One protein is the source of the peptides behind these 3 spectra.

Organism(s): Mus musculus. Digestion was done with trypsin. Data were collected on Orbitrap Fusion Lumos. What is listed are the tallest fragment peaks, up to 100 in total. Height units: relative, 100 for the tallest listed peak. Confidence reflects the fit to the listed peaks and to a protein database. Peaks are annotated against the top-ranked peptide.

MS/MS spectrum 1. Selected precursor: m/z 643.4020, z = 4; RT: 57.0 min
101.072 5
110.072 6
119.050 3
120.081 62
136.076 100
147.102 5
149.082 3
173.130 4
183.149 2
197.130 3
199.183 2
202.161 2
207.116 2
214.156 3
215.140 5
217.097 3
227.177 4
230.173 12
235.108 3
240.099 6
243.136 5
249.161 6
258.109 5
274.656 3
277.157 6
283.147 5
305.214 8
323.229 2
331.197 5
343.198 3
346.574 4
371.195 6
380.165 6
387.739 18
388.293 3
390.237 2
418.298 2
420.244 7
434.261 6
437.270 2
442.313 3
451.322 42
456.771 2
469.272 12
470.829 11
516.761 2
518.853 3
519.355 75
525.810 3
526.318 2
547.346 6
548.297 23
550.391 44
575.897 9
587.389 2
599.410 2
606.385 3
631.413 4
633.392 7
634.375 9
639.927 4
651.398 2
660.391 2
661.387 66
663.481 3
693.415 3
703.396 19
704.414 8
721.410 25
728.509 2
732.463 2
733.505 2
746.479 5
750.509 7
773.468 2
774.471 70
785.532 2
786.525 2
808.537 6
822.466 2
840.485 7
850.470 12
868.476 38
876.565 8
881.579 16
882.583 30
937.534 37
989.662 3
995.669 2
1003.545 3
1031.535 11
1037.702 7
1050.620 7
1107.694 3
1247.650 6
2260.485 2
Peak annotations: 451.322 -> y1 | 442.313 -> y2++ | 470.829 -> y3++ | 1037.702 -> y4 | 519.355 -> y4++ | 346.574 -> y4+++ | 575.897 -> y5++ | 639.927 -> y6++ | 420.244 -> b1 | 548.297 -> b2 | 661.387 -> b3 | 774.471 -> b4 | 937.534 -> b5 | 1050.620 -> b6 | 631.413 -> y6-NH3++ | 633.392 -> a3 | 746.479 -> a4 | 199.183 -> int. LI-CO | 215.140 -> int. LE-CO | 227.177 -> int. LI | 240.099 -> int. EQ-H2O | 243.136 -> int. LE | 249.161 -> int. IY-CO | 258.109 -> int. EQ | 277.157 -> int. IY | 371.195 -> int. LEQ | 587.389 -> int. PGK(+304.21) | 101.072 -> imm Q | 136.076 -> imm Y | 305.214 -> intact tag
ID: (+304.21)-DQLIYLLEQLPGK(+304.21)K(+304.21)
Certainty: 99%
Probable second peptide in the scan: (+304.21)-ELSSFYFSIVK(+304.21) [z=3] - 547.346 -> b2 | 550.391 -> y2 | 634.375 -> b3 | 721.410 -> b4 | 750.509 -> y4 | 868.476 -> b5 | 1031.535 -> b6

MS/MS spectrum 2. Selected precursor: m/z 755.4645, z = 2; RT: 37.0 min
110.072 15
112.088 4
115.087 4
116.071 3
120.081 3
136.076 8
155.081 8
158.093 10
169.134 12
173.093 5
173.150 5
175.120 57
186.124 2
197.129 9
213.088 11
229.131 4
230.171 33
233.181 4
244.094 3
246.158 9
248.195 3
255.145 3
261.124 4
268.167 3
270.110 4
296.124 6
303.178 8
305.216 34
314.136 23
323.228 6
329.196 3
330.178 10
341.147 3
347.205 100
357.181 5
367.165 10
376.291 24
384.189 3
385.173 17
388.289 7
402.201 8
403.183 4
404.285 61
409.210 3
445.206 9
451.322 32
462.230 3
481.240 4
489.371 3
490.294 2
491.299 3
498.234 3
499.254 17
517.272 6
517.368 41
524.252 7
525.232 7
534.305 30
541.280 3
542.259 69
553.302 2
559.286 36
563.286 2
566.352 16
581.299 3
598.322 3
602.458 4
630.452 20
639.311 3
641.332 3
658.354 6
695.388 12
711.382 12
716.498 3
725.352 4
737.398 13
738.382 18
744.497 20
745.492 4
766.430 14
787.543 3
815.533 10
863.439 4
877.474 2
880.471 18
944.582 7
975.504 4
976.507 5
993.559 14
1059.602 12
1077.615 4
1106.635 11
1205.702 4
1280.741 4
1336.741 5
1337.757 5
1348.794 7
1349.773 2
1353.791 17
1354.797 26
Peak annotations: 451.322 -> y1 | 566.352 -> y2 | 695.388 -> y3 | 766.430 -> y4 | 880.471 -> y5 | 993.559 -> y6 | 1106.635 -> y7 | 404.285 -> b1 | 517.368 -> b2 | 630.452 -> b3 | 744.497 -> b4 | 815.533 -> b5 | 944.582 -> b6 | 1059.602 -> b7 | 863.439 -> y5-NH3 | 376.291 -> a1 | 489.371 -> a2 | 602.458 -> a3 | 716.498 -> a4 | 787.543 -> a5 | 305.216 -> intact tag
ID: (+304.21)-VLLNAEDK(+304.21)
Certainty: 99%

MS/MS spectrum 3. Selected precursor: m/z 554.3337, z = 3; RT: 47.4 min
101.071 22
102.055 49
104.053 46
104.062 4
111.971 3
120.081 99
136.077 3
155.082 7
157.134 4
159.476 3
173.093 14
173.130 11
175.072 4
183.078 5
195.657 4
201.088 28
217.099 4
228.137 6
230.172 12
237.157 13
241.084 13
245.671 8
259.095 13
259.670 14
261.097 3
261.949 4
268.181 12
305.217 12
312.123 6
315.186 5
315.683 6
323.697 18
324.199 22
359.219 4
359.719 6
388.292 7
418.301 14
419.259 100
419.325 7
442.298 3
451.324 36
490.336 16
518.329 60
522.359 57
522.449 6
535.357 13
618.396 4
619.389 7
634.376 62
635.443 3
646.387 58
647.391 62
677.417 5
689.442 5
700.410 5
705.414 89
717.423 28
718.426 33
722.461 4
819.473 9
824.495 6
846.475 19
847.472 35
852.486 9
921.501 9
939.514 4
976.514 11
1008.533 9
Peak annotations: 451.324 -> y1 | 522.359 -> y2 | 635.443 -> y3 | 418.301 -> b1 | 634.376 -> b3 | 705.414 -> b4 | 852.486 -> b5 | 939.514 -> b6 | 921.501 -> b6-H2O | 1008.533 -> b7-H2O | 677.417 -> a4 | 120.081 -> imm F | 305.217 -> intact tag
ID: (+304.21)-ITDAFSSLAK(+304.21)
Certainty: 99%

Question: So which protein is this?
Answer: Vacuolar protein sorting-associated protein 33B (Vps33b, P59016).

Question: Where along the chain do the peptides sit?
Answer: DQLIYLLEQLPGKK (24-37), VLLNAEDK (277-284), ITDAFSSLAK (471-480).

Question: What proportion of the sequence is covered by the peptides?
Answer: Of 617 residues, they cover 32 (5%).